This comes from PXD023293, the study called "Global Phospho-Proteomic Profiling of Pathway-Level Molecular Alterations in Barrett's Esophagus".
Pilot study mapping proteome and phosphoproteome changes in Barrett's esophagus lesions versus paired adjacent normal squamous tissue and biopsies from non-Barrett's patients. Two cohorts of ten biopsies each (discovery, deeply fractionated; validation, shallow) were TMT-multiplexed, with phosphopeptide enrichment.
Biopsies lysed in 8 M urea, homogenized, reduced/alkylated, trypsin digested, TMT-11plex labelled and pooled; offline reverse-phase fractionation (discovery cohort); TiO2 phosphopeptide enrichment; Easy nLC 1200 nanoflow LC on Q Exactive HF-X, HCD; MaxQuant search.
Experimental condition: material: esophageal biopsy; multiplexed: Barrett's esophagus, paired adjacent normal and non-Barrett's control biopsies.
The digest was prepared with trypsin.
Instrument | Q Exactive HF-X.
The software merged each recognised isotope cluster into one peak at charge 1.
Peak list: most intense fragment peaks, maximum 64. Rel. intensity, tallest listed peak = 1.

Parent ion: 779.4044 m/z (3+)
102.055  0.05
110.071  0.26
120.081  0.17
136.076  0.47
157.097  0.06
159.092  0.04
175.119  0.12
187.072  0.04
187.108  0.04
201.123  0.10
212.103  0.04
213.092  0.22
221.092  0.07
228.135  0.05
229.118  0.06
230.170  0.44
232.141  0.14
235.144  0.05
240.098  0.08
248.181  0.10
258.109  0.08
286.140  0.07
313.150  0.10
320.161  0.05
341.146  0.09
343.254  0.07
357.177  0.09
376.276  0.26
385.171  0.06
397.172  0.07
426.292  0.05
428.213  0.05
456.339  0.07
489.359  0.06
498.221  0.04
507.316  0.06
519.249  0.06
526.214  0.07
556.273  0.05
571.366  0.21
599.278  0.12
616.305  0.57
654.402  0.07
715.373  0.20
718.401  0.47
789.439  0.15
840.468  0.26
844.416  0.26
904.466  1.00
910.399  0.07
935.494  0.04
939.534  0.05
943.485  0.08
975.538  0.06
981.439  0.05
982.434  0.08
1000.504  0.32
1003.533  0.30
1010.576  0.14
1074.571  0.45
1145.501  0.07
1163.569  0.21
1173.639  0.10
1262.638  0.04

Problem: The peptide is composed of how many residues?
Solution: 20 amino acid residues.

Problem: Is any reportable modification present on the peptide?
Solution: Modified: yes (a TMT 6/10/11-plex tag on the N-terminus and oxidation on M4).

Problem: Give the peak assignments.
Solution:
mz,ion
102.06,imm(E)
136.08,imm(Y)
157.10,internal-GV
175.12,y1
187.07,internal-AD
201.12,internal-LD-CO
221.09,internal-YG
229.12,internal-LD
230.17,cleaved tag
232.14,y2
286.14,internal-ADV
320.16,internal-VYG
343.25,b1
357.18,internal-ADVA
385.17,internal-PGTE
456.34,b2
519.25,y5
571.37,b3
599.28,y6-NH3
616.31,y6
654.40,b4-CH4SO
715.37,y7
718.40,b4
789.44,b5
840.47,b6-CH4SO
844.42,y8
904.47,b6
939.53,b7-CH4SO
943.49,y9
975.54,a7
1000.50,y10
1003.53,b7
1010.58,b8-CH4SO
1074.57,b8
1163.57,y11
1173.64,b9
1262.64,y12

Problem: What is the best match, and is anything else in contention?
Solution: [TMT6plex]-LLDM[Oxidation]ADVAVYGVEVPGTEGR (high)

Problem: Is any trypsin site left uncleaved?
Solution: Missed sites: 0.

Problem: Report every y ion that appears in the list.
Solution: y1, y2, y5, y6, y7, y8, y9, y10, y11 and y12.

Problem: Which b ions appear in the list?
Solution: b1, b2, b3, b4, b5, b6, b7, b8 and b9.

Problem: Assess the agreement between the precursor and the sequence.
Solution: By calculation the m/z is 779.4050, which means an error of -0.8 ppm.